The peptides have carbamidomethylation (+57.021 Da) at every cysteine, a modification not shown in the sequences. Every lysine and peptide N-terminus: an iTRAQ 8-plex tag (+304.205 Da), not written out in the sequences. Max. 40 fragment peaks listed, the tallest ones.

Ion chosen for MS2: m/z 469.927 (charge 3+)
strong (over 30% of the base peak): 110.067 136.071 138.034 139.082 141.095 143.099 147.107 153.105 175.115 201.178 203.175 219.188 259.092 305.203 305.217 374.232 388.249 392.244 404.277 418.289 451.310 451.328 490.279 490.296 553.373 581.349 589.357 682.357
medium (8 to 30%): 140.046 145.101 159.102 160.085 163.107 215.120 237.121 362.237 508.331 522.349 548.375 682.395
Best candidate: VYDHVLAMR, 90%
Modified residues: only the fixed ones
Chemical formula: C56[13C]7H102N17[15N]O16S
Calculated monoisotopic mass: 1406.7647 Da
Bonds covered: 3 of 8
Protein match: Glutathione S-transferase (Ahy_B08g091648, A0A444Y2L1)
Residues: 206-214
Protein's organism: Arachis hypogaea
Neutral mass: 1406.759 Da
Interpreted peaks: 404.277 b(1)+, 490.279 y(4)+, 589.357 y(5)+

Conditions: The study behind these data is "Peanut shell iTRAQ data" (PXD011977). organism=Arachis hypogaea. Recorded for this sample: run type: fraction series; material: shell; extract: high-pH reversed-phase peptide fraction; itraq channels: mixed treatment conditions. Digestion protease: trypsin. Measurements were performed with TripleTOF 5600 as the instrument.